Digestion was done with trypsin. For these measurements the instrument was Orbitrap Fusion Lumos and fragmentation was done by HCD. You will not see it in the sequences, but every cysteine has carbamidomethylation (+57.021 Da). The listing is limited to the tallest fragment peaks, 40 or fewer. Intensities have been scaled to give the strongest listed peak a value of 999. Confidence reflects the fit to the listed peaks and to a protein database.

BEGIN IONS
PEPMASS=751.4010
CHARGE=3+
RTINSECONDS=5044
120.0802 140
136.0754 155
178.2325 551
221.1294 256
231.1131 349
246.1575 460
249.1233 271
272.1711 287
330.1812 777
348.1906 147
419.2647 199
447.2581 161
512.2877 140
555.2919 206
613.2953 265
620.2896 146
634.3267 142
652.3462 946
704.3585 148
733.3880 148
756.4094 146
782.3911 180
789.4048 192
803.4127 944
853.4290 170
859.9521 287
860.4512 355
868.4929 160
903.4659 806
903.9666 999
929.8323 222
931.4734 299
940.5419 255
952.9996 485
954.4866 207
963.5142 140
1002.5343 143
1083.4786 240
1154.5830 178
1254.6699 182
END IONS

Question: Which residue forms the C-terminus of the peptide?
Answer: Arginine, i.e. R.

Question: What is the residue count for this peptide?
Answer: The peptide is 21 residues long.

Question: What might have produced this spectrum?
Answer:
1) FTVVSITPSSLSLMHPPPDAR | 0.99

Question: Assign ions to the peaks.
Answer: 120.0802: Imm-F | 221.1294: a2 | 231.1131: b2-H2O | 246.1575: y2 | 249.1233: b2 | 330.1812: b3-H2O | 348.1906: b3 | 419.2647: a4 | 447.2581: b4 | 555.2919: y5 | 634.3267: y6-H2O | 652.3462: y6 | 704.3585: y13++ | 789.4048: y7 | 803.4127: y15++ | 859.9521: y16++ | 860.4512: y16++ isotope | 903.4659: y17++ | 903.9666: y17++ isotope | 952.9996: y18++ | 1002.5343: y19++

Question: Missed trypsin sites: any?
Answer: No missed sites.

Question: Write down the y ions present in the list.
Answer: y2, y5, y6, y7, y13, y15, y16, y17, y18 and y19.

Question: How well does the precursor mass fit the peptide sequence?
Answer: Taking 751.3963 as the calculated m/z, the error equals +6.2 ppm.